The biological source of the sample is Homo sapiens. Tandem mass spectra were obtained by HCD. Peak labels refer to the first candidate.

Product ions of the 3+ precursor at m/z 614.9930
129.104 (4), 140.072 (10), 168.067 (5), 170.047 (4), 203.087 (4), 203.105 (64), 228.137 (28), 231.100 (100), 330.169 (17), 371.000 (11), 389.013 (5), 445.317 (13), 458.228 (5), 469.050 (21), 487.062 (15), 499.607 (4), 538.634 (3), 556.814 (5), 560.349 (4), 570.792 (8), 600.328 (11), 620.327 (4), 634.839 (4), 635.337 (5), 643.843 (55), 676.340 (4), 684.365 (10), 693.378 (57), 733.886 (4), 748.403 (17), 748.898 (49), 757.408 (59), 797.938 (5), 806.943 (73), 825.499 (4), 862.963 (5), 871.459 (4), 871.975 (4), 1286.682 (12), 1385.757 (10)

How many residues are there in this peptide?
17 residues.

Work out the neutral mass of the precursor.
1841.957 Da, found by subtracting 1.00728 from the m/z and multiplying the difference by 3.

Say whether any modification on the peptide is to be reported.
None to report.

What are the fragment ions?
y4 (445.317) | y5 +D (560.349) | y7 +HK (825.499) | y10²⁺ +AES (556.814) | y11²⁺ +S (600.328) | y12 +S (1286.682) | y12²⁺ (643.843) | y13 +V (1385.757) | y13²⁺ (693.378) | y14²⁺ +Q (757.408) | y15²⁺ +V (806.943) | y16²⁺ +E (871.459) | b2 +TE (231.100) | b3 +V (330.169) | b4 +Q (458.228) | y1-H2O (129.104) | y12-H2O²⁺ (634.839) | y12-NH3²⁺ (635.337) | y14-H2O²⁺ (748.403) | y14-NH3²⁺ (748.898) | y15-H2O²⁺ (797.938) | a2 (203.105) | int(VQ) (228.137)

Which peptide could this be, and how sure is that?
TEVQVSSAESHKDLGKK - 0.99

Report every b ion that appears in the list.
b2, b3 and b4.

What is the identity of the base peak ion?
The annotation at m/z 231.100 is b2, which stands for the first 2 residues (TE), charge 1+.